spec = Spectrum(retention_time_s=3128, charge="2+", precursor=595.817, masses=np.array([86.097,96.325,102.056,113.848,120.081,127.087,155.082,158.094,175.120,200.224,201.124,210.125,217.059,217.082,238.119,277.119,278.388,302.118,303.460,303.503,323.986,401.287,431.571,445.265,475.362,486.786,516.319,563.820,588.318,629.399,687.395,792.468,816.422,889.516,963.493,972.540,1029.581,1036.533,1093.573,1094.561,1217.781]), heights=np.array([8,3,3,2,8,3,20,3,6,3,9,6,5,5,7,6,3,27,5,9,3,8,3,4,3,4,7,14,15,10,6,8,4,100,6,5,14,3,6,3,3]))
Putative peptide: PGM(+15.99)PYLDILR
Confidence: 0.99
Chemical formula: C54H87N13O15S; Calculated mass: 1189.6165 Da; Species: Drosophila melanogaster; Residues whose order the peaks leave open: none
Assigned peaks: 889.516 (y7+), 302.118 (b3+), 155.082 (b2+), 1029.581 (y9-CH4SO+), 563.820 (parent-CH4SO++), 629.399 (y5+), 792.468 (y6+), 86.097 (immonium L/I), 401.287 (y3+), 516.319 (y4+), 238.119 (b3-CH4SO+), 175.120 (y1+), 1093.573 (y9+), 445.265 (y7++), 127.087 (a2+), 158.094 (y1-NH3+)

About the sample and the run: Sample: Drosophila melanogaster. Sample details: material: cultured cells; medium: Schneider's Drosophila medium; time: 48 h. Proteins were digested with trypsin. Acquisition details: instrument Q Exactive HF, fragmentation HCD.